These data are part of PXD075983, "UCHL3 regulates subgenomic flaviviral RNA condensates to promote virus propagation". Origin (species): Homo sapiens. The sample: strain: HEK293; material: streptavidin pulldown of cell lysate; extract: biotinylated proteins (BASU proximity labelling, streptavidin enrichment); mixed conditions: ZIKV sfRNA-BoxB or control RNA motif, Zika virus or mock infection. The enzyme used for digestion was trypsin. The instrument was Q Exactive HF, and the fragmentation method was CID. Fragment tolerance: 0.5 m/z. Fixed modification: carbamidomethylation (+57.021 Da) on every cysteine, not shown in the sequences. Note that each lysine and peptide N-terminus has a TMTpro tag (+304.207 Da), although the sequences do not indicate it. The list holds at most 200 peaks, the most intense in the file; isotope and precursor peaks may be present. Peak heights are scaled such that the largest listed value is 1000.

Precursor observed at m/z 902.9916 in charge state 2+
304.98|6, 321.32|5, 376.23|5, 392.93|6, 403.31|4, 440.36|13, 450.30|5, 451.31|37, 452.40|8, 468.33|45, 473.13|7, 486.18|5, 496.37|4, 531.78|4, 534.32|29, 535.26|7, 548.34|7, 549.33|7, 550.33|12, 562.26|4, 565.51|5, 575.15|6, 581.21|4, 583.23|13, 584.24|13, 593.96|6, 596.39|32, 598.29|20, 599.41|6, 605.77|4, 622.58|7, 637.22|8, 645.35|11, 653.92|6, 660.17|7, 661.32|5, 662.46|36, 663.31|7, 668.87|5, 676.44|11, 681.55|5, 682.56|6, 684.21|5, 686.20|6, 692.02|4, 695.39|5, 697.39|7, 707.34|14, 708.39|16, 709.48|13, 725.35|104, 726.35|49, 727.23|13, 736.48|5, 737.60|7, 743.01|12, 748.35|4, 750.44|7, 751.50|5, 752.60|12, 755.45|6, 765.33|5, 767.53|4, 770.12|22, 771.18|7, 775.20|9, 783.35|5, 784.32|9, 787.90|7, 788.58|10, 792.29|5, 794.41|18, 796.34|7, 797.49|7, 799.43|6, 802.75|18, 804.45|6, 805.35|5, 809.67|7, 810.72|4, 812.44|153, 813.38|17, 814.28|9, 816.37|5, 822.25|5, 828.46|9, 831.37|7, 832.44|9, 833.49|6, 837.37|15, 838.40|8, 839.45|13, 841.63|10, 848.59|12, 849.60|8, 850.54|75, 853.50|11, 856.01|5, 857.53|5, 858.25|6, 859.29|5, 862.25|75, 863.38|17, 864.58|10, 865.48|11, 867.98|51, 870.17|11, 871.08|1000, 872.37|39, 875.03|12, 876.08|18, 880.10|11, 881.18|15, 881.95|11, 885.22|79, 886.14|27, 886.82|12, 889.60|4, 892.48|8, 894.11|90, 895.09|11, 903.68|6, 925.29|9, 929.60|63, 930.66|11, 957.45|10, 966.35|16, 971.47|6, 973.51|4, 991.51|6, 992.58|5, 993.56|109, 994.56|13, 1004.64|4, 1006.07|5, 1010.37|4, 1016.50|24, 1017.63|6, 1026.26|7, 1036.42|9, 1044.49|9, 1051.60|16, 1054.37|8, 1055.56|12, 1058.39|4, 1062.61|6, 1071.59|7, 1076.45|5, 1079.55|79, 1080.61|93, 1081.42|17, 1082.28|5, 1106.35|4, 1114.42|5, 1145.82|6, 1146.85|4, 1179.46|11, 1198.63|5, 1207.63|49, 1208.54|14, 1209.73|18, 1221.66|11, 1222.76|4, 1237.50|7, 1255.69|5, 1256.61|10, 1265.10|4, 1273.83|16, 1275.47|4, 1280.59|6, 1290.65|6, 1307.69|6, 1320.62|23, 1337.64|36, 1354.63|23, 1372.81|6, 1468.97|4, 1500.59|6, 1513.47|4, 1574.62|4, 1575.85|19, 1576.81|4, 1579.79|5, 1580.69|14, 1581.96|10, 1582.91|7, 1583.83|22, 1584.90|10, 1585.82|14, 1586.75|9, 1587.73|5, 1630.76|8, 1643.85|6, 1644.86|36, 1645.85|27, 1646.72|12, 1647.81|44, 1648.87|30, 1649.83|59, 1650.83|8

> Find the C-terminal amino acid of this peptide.
Lysine (K)

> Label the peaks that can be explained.
m/z 451.31: y1
m/z 452.40: y1 13C
m/z 468.33: b1
m/z 596.39: b2
m/z 598.29: y2
m/z 599.41: y2 13C
m/z 725.35: b3
m/z 812.44: b4
m/z 813.38: b4 13C
m/z 894.11: precursor-H2O++
m/z 993.56: y6
m/z 994.56: y6 13C
m/z 1079.55: b7
m/z 1080.61: y7
m/z 1081.42: y7 13C
m/z 1207.63: b8
m/z 1208.54: b8 13C
m/z 1320.62: y9-NH3
m/z 1354.63: b9

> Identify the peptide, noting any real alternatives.
YQESPGIQM(ox)K
ID confidence: very high